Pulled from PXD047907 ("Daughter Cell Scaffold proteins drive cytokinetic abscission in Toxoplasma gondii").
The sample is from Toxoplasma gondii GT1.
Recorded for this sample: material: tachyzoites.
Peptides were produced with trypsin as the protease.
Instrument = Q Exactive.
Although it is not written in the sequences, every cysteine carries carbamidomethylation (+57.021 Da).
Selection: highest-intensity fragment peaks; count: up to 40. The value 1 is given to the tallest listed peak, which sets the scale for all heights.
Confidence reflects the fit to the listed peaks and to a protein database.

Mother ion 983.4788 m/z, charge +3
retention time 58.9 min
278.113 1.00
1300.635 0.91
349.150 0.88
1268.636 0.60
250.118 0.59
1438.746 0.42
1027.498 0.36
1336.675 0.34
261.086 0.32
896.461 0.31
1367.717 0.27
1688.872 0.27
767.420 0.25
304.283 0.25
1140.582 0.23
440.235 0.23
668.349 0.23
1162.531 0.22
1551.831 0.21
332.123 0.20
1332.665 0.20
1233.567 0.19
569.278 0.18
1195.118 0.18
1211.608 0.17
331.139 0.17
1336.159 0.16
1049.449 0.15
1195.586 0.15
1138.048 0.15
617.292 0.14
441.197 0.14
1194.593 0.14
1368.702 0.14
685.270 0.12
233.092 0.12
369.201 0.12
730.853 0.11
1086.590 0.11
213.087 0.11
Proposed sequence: NYAPDLDEDGAVHLAVGALMEVVEAGHR
Estimated confidence: almost certain
Modifications: none
Calculated mass: 2947.4134 Da
Share of listed intensity explained: 79%
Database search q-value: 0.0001
Organism: Toxoplasma gondii
Neutral mass: 2947.415 Da
Order not shown by the fragments: N1-Y2, P4-D5, D7-V12, G26-R28
Peak annotations:
ion	m/z
int(PD)	213.087
a2	250.118
b2-NH3	261.086
b2	278.113
b3-H2O	331.139
b3-NH3	332.123
b3	349.150
y3	369.201
y4	440.235
int(PDLD)	441.197
y5	569.278
y6	668.349
int(PDLDED)	685.270
y7	767.420
y8	896.461
y9	1027.498
y22 2+	1138.048
y10	1140.582
y23 2+	1194.593
y11	1211.608
y12	1268.636
y25 2+	1300.635
y26 2+	1336.159
y13	1367.717
y14	1438.746
y15	1551.831
y16	1688.872